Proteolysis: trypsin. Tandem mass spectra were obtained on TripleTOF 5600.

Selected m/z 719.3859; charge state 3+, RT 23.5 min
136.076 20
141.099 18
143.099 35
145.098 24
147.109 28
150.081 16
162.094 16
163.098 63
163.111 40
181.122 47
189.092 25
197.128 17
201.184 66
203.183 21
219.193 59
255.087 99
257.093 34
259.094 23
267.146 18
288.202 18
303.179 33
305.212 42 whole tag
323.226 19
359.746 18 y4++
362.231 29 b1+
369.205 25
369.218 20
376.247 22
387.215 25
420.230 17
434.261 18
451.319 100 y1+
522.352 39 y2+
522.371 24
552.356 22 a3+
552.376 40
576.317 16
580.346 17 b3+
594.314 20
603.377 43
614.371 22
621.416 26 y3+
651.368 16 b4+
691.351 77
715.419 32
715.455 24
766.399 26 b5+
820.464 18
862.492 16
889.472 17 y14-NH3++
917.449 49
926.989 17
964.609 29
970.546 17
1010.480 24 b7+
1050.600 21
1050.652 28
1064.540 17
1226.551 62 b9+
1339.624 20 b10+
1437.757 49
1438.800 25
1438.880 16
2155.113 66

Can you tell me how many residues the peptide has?
Peptide length = 15 residues.

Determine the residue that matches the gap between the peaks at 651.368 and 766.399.
gap=115.031; residue=aspartate (D); residue mass=115.027

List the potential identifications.
[iTRAQ8plex]-GAFADEDSELVPVAK[iTRAQ8plex] (near certain, 99%)

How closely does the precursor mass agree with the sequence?
Using the theoretical m/z of 719.3947, one obtains an error of -12.2 ppm.

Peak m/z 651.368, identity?
At m/z 651.368 the ion is b4+, which denotes the first 4 residues (GAFA), charge 1+.

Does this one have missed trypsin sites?
No.

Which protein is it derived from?
Eukaryotic translation initiation factor 5B (Ahy_A09g041678, A0A445BDH9), residues 725 to 739; it is shared, with other genes numbering 1.